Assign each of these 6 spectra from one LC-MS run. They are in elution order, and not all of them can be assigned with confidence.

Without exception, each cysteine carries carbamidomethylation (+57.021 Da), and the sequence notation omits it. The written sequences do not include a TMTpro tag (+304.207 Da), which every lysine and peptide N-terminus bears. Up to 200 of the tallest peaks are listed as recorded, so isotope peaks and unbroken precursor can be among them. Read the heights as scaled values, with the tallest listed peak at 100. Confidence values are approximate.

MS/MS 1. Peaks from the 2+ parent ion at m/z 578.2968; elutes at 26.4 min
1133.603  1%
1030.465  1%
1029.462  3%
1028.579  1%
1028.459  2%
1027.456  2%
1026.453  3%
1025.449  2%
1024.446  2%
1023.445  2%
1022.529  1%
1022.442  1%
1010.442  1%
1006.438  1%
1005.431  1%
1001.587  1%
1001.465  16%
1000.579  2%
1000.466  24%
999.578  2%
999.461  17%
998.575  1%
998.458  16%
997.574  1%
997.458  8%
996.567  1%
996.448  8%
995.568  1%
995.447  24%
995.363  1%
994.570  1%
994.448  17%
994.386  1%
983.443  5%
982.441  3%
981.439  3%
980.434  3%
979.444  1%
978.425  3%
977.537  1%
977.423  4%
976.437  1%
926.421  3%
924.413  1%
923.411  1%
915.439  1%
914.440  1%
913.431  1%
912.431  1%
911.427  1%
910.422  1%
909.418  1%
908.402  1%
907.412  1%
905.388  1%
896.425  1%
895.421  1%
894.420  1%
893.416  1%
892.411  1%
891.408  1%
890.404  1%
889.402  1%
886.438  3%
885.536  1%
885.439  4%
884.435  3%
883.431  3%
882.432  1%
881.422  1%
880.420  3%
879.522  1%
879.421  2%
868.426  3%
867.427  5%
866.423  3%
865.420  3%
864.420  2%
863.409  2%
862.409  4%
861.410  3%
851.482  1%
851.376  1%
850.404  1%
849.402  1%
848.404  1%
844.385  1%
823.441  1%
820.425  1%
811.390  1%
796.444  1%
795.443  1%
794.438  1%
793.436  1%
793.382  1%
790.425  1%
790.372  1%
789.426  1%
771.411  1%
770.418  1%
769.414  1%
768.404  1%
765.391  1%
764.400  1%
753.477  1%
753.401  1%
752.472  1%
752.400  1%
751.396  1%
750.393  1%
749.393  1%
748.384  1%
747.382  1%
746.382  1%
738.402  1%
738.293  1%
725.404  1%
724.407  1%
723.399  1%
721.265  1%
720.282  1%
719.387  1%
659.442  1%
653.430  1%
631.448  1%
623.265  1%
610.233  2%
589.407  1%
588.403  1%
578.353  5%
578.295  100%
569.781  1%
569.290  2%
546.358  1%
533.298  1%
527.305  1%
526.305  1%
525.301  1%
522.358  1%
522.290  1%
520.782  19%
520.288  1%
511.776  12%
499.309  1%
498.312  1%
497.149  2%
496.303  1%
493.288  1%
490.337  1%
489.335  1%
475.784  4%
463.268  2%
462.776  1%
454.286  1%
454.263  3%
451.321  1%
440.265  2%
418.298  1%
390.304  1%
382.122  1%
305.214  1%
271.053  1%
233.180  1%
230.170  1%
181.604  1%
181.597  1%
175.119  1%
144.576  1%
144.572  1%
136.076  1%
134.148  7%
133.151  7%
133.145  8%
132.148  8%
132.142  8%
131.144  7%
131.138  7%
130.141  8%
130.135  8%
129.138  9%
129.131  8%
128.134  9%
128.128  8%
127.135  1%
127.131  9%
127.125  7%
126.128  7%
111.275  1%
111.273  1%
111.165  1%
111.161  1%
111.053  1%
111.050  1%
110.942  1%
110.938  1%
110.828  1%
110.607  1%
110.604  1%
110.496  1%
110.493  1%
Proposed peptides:
  IQLPEDD with a sodium ion in place of a proton (+21.982 Da); the site is not settled (very weak)
What each peak is: 126.128 is tag reporter, 127.125 is tag reporter, 127.131 is tag reporter, 127.135 is tag reporter, 128.128 is tag reporter, 128.134 is tag reporter, 129.131 is tag reporter, 129.138 is tag reporter, 130.135 is tag reporter, 130.141 is tag reporter, 131.138 is tag reporter, 131.144 is tag reporter, 132.142 is tag reporter, 132.148 is tag reporter, 133.145 is tag reporter, 133.151 is tag reporter, 134.148 is tag reporter, 271.053 is y2, 305.214 is intact tag, 390.304 is a1, 418.298 is b1, 497.149 is y4, 546.358 is b2, 569.290 is parent-H2O++, 569.781 is parent-NH3++, 578.295 is parent++, 610.233 is y5, 631.448 is a3, 659.442 is b3, 720.282 is y6-H2O, 721.265 is y6-NH3, 738.293 is y6, 885.536 is b5

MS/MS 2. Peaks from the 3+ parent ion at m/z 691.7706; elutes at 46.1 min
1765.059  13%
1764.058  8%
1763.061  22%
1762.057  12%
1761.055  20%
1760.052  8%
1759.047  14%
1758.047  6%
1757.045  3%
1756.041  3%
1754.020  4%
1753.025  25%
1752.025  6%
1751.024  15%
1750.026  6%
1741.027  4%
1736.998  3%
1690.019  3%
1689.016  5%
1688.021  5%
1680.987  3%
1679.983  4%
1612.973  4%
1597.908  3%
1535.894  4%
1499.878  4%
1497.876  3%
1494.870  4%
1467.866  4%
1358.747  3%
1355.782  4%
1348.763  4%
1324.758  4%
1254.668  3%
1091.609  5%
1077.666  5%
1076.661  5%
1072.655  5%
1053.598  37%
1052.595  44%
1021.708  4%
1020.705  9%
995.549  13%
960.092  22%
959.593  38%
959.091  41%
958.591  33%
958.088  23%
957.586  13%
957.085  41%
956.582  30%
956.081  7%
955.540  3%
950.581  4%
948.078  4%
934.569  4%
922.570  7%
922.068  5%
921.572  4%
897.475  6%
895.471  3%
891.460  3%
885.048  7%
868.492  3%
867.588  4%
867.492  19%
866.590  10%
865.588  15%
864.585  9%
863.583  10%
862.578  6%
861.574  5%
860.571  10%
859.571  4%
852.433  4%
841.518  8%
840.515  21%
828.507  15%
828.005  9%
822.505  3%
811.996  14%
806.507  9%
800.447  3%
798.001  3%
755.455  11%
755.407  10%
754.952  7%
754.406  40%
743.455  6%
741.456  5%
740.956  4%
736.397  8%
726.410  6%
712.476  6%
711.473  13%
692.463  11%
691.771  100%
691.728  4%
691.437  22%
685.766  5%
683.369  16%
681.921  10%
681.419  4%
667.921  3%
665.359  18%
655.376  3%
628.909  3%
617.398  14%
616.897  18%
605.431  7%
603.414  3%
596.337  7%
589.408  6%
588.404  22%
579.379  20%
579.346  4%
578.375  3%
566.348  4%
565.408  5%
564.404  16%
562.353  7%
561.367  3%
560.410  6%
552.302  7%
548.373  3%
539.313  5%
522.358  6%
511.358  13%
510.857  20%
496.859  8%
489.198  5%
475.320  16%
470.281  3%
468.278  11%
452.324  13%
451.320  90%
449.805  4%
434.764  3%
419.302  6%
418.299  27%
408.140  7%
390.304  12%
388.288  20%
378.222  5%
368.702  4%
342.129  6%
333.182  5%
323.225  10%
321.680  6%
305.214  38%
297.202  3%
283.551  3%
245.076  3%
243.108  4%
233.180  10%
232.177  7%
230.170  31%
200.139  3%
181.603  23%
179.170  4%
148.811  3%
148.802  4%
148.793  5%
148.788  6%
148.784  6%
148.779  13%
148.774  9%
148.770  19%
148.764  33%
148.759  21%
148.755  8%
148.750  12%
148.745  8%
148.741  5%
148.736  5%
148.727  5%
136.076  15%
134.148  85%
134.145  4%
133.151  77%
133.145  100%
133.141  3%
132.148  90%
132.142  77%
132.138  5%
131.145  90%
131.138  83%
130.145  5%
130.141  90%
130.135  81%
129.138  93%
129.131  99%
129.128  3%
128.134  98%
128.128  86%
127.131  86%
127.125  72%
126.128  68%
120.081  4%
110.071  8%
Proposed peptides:
  LGLKPDEFIK as its M+1 isotope (very strong)
Modifications: only the fixed ones | Cleavages seen: 9 of 9
What each peak is: 120.081 is F immonium, 126.128 is tag reporter, 127.125 is tag reporter, 127.131 is tag reporter, 128.128 is tag reporter, 128.134 is tag reporter, 129.128 is tag reporter, 129.131 is tag reporter, 129.138 is tag reporter, 130.135 is tag reporter, 130.141 is tag reporter, 130.145 is tag reporter, 131.138 is tag reporter, 131.145 is tag reporter, 132.138 is tag reporter, 132.142 is tag reporter, 132.148 is tag reporter, 133.141 is tag reporter, 133.145 is tag reporter, 133.151 is tag reporter, 134.145 is tag reporter, 134.148 is tag reporter, 305.214 is intact tag, 342.129 is internal PDE, 390.304 is a1, 418.299 is b1, 419.302 is b1 isotope, 451.320 is y1, 452.324 is y1 isotope, 475.320 is b2, 489.198 is internal PDEF, 510.857 is b4++, 511.358 is b4++ isotope, 560.410 is a3, 564.404 is y2, 565.408 is y2 isotope, 588.404 is b3, 589.408 is b3 isotope, 603.414 is internal GLK, 616.897 is b6++, 617.398 is b6++ isotope, 681.419 is b7++, 681.921 is b7++ isotope, 685.766 is parent-NH3+++, 691.437 is parent+++, 691.771 is parent+++ isotope, 711.473 is y3, 712.476 is y3 isotope, 754.952 is b8++, 755.455 is b8++ isotope, 822.505 is y4-H2O, 828.005 is y9++, 828.507 is y9++ isotope, 840.515 is y4, 841.518 is y4 isotope, 955.540 is y5, 1020.705 is b4, 1021.708 is b4 isotope, 1052.595 is y6, 1053.598 is y6 isotope, 1467.866 is y7-NH3

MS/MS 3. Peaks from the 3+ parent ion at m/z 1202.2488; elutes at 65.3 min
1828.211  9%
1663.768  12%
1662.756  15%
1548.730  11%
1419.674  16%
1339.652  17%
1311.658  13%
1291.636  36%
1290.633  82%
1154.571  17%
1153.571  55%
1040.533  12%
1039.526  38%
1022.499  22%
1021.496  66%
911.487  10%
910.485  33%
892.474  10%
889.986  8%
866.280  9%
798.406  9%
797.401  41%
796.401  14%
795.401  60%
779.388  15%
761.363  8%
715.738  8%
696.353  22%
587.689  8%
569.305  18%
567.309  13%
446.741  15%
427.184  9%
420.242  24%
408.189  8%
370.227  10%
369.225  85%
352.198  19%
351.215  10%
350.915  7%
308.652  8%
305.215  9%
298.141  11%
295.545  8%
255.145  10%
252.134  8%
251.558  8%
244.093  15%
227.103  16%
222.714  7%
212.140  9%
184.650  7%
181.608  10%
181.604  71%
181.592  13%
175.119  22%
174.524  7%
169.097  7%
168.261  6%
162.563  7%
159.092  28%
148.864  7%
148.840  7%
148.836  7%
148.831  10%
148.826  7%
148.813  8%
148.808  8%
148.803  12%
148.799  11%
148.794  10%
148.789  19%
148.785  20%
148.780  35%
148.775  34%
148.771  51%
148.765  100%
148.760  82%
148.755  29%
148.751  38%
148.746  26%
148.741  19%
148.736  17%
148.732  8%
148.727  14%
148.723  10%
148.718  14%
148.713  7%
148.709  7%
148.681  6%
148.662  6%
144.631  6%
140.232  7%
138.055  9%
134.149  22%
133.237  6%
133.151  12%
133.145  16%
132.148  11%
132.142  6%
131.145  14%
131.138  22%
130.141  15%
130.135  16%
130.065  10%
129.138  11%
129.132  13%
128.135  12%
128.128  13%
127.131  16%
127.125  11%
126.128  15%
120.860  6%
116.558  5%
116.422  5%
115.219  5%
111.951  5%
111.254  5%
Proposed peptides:
  DFETLENWM[Oxidation]LQTLNEEPATPEPEAEPPR as its M+1 isotope (very strong)
Modifications: oxidation on M9 | Cleavages seen: 17 of 27
What each peak is: 126.128 is tag reporter, 127.125 is tag reporter, 127.131 is tag reporter, 128.128 is tag reporter, 128.135 is tag reporter, 129.132 is tag reporter, 129.138 is tag reporter, 130.135 is tag reporter, 130.141 is tag reporter, 131.138 is tag reporter, 131.145 is tag reporter, 132.142 is tag reporter, 132.148 is tag reporter, 133.145 is tag reporter, 133.151 is tag reporter, 134.149 is tag reporter, 159.092 is W immonium, 169.097 is internal PA, 175.119 is y1, 227.103 is internal EP, 244.093 is internal EN, 255.145 is y2-NH3, 298.141 is internal EPA, 305.215 is intact tag, 351.215 is y3-H2O, 352.198 is y3-NH3, 369.225 is y3, 370.227 is y3 isotope, 420.242 is b1, 427.184 is internal EEPA, 567.309 is b2, 569.305 is y5, 696.353 is b3, 779.388 is b4-H2O, 795.401 is y7, 796.401 is y7 isotope, 797.401 is b4, 798.406 is b4 isotope, 892.474 is b5-H2O, 910.485 is b5, 911.487 is b5 isotope, 1021.496 is y9, 1022.499 is y9 isotope, 1039.526 is b6, 1040.533 is b6 isotope, 1153.571 is b7, 1154.571 is b7 isotope, 1290.633 is y12, 1291.636 is y12 isotope, 1311.658 is a8, 1339.652 is b8, 1419.674 is y13, 1548.730 is y14, 1662.756 is y15, 1663.768 is y15 isotope

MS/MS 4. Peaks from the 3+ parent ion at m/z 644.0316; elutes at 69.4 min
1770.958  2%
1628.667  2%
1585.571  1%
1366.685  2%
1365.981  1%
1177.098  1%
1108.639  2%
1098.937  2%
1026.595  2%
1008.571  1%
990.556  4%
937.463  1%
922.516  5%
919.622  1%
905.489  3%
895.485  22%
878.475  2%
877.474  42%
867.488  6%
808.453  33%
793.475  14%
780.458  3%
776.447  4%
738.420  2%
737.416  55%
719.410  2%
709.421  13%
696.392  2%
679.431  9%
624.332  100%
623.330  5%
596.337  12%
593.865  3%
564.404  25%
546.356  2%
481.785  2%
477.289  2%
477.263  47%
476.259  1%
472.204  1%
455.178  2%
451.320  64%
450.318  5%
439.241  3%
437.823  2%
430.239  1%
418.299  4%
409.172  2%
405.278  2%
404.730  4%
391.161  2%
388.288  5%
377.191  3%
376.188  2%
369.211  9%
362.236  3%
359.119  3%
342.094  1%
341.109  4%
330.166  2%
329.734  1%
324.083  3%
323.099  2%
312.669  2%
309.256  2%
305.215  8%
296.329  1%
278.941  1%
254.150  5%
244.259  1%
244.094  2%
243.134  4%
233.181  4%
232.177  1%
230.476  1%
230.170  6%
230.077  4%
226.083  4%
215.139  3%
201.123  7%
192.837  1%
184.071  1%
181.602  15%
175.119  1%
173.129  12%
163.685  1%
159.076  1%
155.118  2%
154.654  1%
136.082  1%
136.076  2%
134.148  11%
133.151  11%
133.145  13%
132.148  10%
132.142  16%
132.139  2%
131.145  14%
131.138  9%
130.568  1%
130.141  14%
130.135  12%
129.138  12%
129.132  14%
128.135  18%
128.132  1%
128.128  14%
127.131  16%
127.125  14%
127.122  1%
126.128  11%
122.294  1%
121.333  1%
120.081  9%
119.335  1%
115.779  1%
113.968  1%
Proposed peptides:
  GDFLASLENDIK (very strong)
Modifications: only the fixed ones | Cleavages seen: 11 of 11
What each peak is: 120.081 is F immonium, 126.128 is tag reporter, 127.122 is tag reporter, 127.125 is tag reporter, 127.131 is tag reporter, 128.128 is tag reporter, 128.132 is tag reporter, 128.135 is tag reporter, 129.132 is tag reporter, 129.138 is tag reporter, 130.135 is tag reporter, 130.141 is tag reporter, 131.138 is tag reporter, 131.145 is tag reporter, 132.139 is tag reporter, 132.142 is tag reporter, 132.148 is tag reporter, 133.145 is tag reporter, 133.151 is tag reporter, 134.148 is tag reporter, 159.076 is internal AS, 173.129 is internal SL-CO, 201.123 is internal SL, 215.139 is internal LE-CO, 226.083 is internal EN-H2O, 230.077 is internal ND, 243.134 is internal LE, 244.094 is internal EN, 305.215 is intact tag, 330.166 is internal SLE, 341.109 is internal END-H2O, 359.119 is internal END, 362.236 is b1, 376.188 is internal DFL, 451.320 is y1, 472.204 is internal LEND, 477.263 is b2, 564.404 is y2, 596.337 is a3, 624.332 is b3, 679.431 is y3, 709.421 is a4, 719.410 is b4-H2O, 737.416 is b4, 738.420 is b4 isotope, 776.447 is y4-NH3, 780.458 is a5, 793.475 is y4, 808.453 is b5, 867.488 is a6, 877.474 is b6-H2O, 878.475 is b6-H2O isotope, 895.485 is b6, 905.489 is y5-NH3, 922.516 is y5, 990.556 is b7-H2O, 1008.571 is b7, 1366.685 is b10

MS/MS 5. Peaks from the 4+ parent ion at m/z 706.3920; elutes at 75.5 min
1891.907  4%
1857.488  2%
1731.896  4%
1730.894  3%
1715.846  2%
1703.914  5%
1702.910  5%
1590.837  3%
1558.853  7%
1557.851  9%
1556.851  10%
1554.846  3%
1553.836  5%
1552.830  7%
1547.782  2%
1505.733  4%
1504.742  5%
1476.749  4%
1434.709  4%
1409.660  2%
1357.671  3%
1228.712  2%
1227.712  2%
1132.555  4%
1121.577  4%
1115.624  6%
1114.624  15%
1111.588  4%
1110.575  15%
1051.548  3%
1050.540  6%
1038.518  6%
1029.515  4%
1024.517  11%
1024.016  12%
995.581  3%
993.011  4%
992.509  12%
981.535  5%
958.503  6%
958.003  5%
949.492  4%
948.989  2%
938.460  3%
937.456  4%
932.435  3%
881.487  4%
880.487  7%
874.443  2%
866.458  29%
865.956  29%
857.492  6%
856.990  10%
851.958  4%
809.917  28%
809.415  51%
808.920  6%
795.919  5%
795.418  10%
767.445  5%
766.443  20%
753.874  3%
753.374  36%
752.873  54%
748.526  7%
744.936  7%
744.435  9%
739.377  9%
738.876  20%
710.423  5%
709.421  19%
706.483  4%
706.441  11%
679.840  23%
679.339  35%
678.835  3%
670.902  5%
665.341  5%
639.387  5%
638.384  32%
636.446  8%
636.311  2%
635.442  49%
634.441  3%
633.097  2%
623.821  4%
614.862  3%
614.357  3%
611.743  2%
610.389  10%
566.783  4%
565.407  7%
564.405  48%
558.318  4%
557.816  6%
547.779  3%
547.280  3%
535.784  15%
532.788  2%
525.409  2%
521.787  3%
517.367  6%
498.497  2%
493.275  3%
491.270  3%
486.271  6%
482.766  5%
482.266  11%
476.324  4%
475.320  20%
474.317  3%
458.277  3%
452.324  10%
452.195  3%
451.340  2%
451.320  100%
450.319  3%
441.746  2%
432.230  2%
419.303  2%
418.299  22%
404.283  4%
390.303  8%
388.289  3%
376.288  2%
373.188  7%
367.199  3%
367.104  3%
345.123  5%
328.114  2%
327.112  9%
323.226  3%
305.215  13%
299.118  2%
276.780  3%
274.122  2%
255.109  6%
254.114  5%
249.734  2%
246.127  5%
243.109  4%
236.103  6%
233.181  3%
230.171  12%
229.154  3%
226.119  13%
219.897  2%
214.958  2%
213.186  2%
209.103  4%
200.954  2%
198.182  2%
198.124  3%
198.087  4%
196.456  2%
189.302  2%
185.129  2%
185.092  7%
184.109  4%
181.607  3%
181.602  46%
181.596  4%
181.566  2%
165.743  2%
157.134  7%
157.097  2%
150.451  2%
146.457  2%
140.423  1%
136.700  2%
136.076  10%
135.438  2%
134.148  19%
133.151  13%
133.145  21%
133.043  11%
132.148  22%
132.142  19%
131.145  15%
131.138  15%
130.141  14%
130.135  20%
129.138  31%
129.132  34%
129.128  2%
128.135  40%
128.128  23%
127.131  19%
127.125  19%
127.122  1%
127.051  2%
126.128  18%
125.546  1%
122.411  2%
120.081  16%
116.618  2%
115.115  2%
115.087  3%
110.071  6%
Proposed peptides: unidentified

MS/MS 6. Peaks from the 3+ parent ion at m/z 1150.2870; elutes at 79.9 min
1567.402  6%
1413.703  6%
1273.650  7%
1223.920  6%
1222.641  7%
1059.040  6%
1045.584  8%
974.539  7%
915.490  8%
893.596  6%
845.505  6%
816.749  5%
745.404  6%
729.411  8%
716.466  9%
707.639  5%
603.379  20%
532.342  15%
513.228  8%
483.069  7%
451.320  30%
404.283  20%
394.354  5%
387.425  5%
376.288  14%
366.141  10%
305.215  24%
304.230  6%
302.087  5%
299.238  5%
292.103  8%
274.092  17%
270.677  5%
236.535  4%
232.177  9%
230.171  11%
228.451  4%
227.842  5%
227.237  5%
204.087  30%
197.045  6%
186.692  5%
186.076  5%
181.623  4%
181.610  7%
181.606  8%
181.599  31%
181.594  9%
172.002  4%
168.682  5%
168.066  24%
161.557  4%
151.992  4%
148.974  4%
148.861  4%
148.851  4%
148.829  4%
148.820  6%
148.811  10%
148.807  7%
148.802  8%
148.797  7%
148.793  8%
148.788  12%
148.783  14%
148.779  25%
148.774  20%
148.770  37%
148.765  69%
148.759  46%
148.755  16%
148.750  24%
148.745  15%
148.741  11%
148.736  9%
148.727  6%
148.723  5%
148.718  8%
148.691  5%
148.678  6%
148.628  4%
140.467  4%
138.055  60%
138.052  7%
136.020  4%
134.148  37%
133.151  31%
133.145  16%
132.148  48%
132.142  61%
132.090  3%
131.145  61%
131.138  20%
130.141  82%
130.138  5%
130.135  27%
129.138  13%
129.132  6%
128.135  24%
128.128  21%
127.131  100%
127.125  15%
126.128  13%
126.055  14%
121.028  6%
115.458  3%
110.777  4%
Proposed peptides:
  VQALEEANNDLENKIQDWYDK as its M+1 isotope (strong)
Modifications: only the fixed ones | Cleavages seen: 10 of 20
What each peak is: 126.128 is tag reporter, 127.125 is tag reporter, 127.131 is tag reporter, 128.128 is tag reporter, 128.135 is tag reporter, 129.132 is tag reporter, 129.138 is tag reporter, 130.135 is tag reporter, 130.138 is tag reporter, 130.141 is tag reporter, 131.138 is tag reporter, 131.145 is tag reporter, 132.142 is tag reporter, 132.148 is tag reporter, 133.145 is tag reporter, 133.151 is tag reporter, 134.148 is tag reporter, 305.215 is intact tag, 376.288 is a1, 404.283 is b1, 451.320 is y1, 532.342 is b2, 603.379 is b3, 716.466 is b4, 729.411 is y3, 845.505 is b5, 915.490 is y4, 974.539 is b6, 1045.584 is b7

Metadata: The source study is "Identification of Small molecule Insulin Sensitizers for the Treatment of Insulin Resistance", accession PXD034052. The sample under study is from Mus musculus. The study develops a luminescence-based high-throughput assay for GLUT4 translocation and identifies a small-molecule insulin sensitizer that acts through Unc119 proteins, independently of PPAR. Proteomics samples were TMTpro 16-plex labelled, pooled and fractionated, so each run holds a mix of conditions. Sample details: multiplex: pooled TMTpro-16plex channels of mixed experimental conditions. Protein cleavage by trypsin. Measured on Orbitrap Eclipse (HCD).